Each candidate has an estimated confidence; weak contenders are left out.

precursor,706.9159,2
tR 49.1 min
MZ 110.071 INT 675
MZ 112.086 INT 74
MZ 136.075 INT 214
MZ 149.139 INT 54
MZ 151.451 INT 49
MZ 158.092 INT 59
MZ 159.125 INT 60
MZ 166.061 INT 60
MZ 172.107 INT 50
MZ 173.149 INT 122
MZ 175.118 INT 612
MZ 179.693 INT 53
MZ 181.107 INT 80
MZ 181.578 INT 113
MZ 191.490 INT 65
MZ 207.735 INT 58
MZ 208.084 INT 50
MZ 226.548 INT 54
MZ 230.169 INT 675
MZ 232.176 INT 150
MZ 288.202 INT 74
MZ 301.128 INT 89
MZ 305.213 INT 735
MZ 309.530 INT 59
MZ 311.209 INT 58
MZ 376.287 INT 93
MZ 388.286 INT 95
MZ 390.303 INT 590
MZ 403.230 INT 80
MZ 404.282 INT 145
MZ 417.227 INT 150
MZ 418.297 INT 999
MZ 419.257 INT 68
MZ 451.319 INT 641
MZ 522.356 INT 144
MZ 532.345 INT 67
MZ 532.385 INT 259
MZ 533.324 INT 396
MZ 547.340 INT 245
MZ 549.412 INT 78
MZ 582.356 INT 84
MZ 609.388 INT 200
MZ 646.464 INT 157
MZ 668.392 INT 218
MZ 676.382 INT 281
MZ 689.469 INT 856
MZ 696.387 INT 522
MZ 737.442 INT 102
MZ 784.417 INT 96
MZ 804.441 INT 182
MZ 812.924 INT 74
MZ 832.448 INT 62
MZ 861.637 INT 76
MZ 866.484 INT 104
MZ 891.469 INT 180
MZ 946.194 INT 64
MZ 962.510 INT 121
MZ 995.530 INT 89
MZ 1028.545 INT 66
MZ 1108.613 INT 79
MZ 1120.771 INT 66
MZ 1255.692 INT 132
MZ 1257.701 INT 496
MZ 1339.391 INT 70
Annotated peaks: [(305.213, "cleaved tag"), (390.303, "a1+"), (418.297, "b1+"), (451.319, "y1+"), (522.356, "y2+"), (547.340, "b2+"), (609.388, "y3+"), (676.382, "b3+"), (737.442, "y4+"), (804.441, "b4+"), (866.484, "y5+"), (891.469, "b5+"), (962.510, "b6+"), (995.530, "y6+")]
Call: (tmtpro)-LEEQSAK(tmtpro)
Conf.: 0.99
Mods: a TMTpro tag on the N-terminus and a TMTpro tag on K7
Matched intensity: 36%
Bond coverage: 6 of 6
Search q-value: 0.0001
Neutral mass: 1411.817 Da
Order taken from the database: none

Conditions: Material from Mus musculus was analysed. Sample conditions: material: chondrocytes; extract: total protein (unenriched); fraction: 11. Protease used: trypsin. The instrument in this experiment was Orbitrap Fusion Lumos.